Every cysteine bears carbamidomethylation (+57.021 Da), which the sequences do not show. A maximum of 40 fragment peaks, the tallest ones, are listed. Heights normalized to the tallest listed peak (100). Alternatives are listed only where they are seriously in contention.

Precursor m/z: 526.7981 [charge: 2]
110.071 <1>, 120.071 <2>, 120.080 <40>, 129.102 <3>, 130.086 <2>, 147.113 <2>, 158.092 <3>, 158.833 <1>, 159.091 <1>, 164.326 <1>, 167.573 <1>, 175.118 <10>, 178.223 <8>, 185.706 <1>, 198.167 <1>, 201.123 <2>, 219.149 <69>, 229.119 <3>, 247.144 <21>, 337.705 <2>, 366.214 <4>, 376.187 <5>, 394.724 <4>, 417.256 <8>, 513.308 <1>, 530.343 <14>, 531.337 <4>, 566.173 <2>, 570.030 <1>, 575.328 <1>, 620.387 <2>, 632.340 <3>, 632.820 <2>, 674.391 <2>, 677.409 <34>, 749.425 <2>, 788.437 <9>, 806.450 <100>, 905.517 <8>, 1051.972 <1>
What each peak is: 175.12 is y1 +R, 417.26 is y2 +K(+114.04), 530.34 is y3 +L, 677.41 is y4 +F, 806.45 is y5 +E, 905.52 is y6 +V, 247.14 is b2 +FV, 376.19 is b3 +E, 158.09 is y1-NH3, 788.44 is y5-H2O, 394.72 is y5-H2O 2+, 219.15 is a2, 201.12 is int(VE-CO), 229.12 is int(VE), 632.34 is int(EFLK(+114.04)), 120.08 is immonium F
Peptide call: FVEFLK(+114.04)R
Confidence: very strong
Other contenders: none close
PTMs: a diglycine remnant of ubiquitin on K6
Elemental formula: C50H77N13O12
Calculated monoisotopic mass: 1051.5815 Da
Precursor mass error: +0.2 ppm
Matched intensity: 87%
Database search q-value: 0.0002
Order taken from the database: none

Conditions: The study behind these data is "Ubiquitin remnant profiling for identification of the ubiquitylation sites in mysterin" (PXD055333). Sampled organism(s): Homo sapiens. Sample conditions: strain: HEK293T; material: cells; genotype: mysterin ATPase mutant (K2426A/K2775A) overexpression; extract: K-ε-GG ubiquitin remnant peptide enrichment. Protease for the digest: trypsin. Acquisition details: instrument Orbitrap Fusion Lumos, fragmentation HCD.